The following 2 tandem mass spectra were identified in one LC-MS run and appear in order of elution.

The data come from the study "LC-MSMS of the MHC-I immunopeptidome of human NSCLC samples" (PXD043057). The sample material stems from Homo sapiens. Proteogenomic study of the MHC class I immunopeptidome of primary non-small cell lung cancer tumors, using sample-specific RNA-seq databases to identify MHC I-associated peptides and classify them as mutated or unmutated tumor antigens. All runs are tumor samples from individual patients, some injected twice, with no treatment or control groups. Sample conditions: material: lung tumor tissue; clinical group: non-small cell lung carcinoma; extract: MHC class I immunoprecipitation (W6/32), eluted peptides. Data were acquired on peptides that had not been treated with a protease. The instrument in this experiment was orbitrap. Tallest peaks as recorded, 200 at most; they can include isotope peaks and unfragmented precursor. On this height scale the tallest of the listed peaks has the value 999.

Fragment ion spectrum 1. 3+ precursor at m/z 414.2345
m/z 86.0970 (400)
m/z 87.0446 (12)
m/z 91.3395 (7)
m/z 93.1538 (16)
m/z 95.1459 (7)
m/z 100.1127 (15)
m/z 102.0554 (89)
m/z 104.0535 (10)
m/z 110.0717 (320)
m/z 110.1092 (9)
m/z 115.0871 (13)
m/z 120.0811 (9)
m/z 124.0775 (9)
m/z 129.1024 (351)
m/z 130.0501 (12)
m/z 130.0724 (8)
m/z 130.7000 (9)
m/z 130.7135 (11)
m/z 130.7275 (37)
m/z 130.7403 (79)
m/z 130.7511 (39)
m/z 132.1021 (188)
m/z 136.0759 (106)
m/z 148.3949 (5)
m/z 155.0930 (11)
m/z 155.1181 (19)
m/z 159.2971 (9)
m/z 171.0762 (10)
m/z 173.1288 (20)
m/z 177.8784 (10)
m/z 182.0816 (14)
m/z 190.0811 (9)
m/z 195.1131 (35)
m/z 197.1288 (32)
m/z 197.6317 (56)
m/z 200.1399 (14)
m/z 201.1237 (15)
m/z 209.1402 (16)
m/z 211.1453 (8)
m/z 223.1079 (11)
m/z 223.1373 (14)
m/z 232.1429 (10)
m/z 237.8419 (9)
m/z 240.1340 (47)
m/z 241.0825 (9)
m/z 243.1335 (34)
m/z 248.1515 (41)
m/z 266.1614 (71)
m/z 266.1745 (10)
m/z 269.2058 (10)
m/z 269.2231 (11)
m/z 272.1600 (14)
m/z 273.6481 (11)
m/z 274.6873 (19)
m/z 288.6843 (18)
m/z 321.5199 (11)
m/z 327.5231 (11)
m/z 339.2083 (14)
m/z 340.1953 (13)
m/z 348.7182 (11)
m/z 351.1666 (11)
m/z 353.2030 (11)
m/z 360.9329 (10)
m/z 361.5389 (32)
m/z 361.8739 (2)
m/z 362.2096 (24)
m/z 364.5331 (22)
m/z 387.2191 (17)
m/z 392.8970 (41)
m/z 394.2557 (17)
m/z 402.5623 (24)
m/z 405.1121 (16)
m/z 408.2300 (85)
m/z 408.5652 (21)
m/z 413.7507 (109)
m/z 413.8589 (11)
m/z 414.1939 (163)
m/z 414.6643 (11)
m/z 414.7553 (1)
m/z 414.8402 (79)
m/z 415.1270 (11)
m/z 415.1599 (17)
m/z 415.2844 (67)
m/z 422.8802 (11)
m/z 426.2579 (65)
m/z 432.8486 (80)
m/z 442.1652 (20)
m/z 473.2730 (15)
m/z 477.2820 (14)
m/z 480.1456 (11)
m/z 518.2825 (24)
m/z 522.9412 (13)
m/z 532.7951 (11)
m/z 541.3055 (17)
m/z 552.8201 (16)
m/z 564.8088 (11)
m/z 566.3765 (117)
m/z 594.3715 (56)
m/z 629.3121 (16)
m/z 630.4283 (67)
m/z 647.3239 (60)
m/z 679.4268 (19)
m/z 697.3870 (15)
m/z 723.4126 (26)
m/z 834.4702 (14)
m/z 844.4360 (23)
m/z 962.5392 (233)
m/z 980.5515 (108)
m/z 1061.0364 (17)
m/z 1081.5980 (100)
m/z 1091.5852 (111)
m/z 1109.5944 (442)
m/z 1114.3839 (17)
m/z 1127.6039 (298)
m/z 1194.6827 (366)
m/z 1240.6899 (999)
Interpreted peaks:
m/z 132.1021: y1
m/z 518.2825: y4
m/z 647.3239: y5
m/z 266.1614: b2
m/z 394.2557: b3
m/z 197.6317: b3++
m/z 594.3715: b5
m/z 723.4126: b6
m/z 362.2096: b6++
m/z 426.2579: b7++
m/z 980.5515: b8
m/z 1109.5944: b9
m/z 243.1335: y2-H2O
m/z 629.3121: y5-H2O
m/z 248.1515: b2-H2O
m/z 232.1429: b4-H2O++
m/z 288.6843: b5-H2O++
m/z 353.2030: b6-H2O++
m/z 962.5392: b8-H2O
m/z 1091.5852: b9-H2O
m/z 566.3765: a5
m/z 1081.5980: a9
m/z 408.2300: precursor-H2O+++
m/z 1240.6899: precursor
m/z 173.1288: internal-SL-CO
m/z 201.1237: internal-SL
m/z 86.0970: imm(L/I)
m/z 102.0554: imm(E)
m/z 110.0717: imm(H)
m/z 408.5652: precursor-H2O+++ 13C
Peptide call: HKKSLEKEEL (almost certain, 99%)

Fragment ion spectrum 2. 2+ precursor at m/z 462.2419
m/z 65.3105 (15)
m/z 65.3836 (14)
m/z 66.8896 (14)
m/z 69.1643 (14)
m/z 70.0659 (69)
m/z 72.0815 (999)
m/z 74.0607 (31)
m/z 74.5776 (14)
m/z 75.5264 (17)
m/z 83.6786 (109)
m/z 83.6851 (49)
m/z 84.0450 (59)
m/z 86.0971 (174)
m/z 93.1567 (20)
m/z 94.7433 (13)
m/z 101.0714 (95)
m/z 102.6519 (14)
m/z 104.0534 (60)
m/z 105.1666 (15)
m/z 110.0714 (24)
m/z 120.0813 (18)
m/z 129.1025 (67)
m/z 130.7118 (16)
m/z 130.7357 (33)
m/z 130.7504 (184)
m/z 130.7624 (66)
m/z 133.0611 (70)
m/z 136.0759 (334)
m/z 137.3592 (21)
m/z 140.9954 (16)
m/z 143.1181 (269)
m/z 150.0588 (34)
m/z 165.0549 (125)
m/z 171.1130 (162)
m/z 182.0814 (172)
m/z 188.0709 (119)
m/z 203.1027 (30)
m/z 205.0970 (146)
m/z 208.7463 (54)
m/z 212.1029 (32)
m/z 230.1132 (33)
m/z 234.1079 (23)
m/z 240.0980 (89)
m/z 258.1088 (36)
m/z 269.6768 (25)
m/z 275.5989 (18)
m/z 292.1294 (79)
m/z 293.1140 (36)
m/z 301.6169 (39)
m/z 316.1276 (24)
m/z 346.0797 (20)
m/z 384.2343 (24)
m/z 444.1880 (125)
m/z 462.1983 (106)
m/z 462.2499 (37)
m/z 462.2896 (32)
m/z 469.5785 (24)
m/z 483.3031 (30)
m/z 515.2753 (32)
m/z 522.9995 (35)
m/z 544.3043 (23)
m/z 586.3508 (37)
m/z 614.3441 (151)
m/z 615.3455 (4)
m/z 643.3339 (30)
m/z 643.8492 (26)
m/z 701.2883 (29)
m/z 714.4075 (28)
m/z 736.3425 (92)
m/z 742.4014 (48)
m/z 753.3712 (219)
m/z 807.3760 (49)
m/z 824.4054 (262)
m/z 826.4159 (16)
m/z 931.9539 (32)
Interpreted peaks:
m/z 182.0814: y1
m/z 753.3712: y6
m/z 824.4054: y7
m/z 171.1130: b2
m/z 384.2343: b4
m/z 483.3031: b5
m/z 614.3441: b6
m/z 742.4014: b7
m/z 292.1294: y2-H2O
m/z 293.1140: y2-NH3
m/z 736.3425: y6-NH3
m/z 807.3760: y7-NH3
m/z 143.1181: a2
m/z 586.3508: a6
m/z 714.4075: a7
m/z 515.2753: internal-RVMQ
m/z 72.0815: imm(V)
m/z 84.0450: imm(Q-NH3)
m/z 101.0714: imm(Q)
m/z 104.0534: imm(M)
m/z 136.0759: imm(Y)
m/z 615.3455: b6 13C
Peptide call: VAGRVMQY (almost certain, 99%)